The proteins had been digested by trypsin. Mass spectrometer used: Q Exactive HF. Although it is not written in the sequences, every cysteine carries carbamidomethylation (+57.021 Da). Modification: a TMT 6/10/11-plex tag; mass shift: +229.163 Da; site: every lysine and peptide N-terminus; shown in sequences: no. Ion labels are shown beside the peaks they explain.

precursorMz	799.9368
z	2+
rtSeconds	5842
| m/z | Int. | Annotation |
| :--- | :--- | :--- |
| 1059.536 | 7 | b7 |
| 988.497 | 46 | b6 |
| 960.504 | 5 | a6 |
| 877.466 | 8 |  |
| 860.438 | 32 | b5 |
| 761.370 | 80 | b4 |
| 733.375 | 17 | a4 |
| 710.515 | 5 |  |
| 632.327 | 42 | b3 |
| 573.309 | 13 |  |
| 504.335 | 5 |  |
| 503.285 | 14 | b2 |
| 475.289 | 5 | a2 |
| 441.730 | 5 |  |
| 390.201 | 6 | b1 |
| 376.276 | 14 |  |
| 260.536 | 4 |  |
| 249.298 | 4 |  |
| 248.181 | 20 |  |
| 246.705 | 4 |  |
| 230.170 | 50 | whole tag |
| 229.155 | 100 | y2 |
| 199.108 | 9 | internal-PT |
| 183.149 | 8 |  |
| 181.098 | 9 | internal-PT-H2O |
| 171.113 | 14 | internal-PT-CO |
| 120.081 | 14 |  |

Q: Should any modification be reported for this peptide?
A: No, there is none to report.

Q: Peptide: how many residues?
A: Residues: 12.

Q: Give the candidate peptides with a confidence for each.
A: CLEEVQALPTPL, 99%

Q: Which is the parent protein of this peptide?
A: H/ACA ribonucleoprotein complex subunit 2 (Nhp2, Q9CRB2), residues 142 to 153.

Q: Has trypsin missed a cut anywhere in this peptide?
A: No site was missed.